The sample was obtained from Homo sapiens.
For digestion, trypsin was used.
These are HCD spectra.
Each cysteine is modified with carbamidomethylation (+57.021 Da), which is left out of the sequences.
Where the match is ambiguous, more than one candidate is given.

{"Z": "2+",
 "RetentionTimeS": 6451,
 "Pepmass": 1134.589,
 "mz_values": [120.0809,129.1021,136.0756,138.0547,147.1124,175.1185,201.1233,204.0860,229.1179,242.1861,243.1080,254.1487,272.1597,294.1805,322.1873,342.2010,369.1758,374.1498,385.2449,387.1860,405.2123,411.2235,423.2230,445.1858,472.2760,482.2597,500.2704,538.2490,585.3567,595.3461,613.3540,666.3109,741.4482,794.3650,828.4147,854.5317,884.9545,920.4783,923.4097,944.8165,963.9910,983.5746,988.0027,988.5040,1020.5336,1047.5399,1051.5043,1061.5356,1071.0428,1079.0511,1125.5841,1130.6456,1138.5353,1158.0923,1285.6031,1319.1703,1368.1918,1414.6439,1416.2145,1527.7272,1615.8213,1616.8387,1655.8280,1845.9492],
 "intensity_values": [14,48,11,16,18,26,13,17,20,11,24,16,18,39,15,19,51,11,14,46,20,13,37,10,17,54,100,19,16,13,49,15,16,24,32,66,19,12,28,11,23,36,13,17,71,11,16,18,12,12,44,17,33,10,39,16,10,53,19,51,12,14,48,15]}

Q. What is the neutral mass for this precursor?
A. Applying (m/z − 1.00728) × 2 yields 2267.163 Da.

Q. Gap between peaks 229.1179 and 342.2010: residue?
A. The gap equals 113.0831 and corresponds to leucine or isoleucine (L/I), which has a residue mass of 113.0841.

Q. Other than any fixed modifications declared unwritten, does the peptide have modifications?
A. Modifications to report: none.

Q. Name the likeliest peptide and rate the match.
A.
* IDLSAIKIEFSKEQQDEFK - confident

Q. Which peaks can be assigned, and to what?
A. b5 = 500.2704, y17++ = 1020.5336, b8 = 854.5317, b5-H2O = 482.2597, y11 = 1414.6439, y12 = 1527.7272, b6 = 613.3540, y1-H2O = 129.1021, y13 = 1655.8280, internal DLSA = 387.1860, p-H2O++ = 1125.5841, y10 = 1285.6031, y2 = 294.1805, y3 = 423.2230, b9 = 983.5746, y9 = 1138.5353, y13++ = 828.4147, y7 = 923.4097, y6 = 794.3650, y16++ = 963.9910, y3-H2O = 405.2123, b2 = 229.1179, y4 = 538.2490, y14++ = 884.9545, b3 = 342.2010, y1 = 147.1124, internal LSA = 272.1597, b18++ = 1061.5356, b10 = 1130.6456, b17++ M+1 = 988.5040, a5 = 472.2760, a6 = 585.3567, b7 = 741.4482, internal LSA-H2O = 254.1487, y8 = 1051.5043, b16 = 1845.9492, y5 = 666.3109, internal LSAI = 385.2449, imm(F) = 120.0809, b6-H2O = 595.3461, b4-H2O = 411.2235, b17++ = 988.0027, a2 = 201.1233, y15++ = 920.4783, internal IK = 242.1861

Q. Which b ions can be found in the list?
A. b2, b3, b5, b6, b7, b8, b9, b10, b16, b17 and b18.

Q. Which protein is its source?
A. Myosin light chain 1/3, skeletal muscle isoform (MYL1, P05976), residues 38 to 56.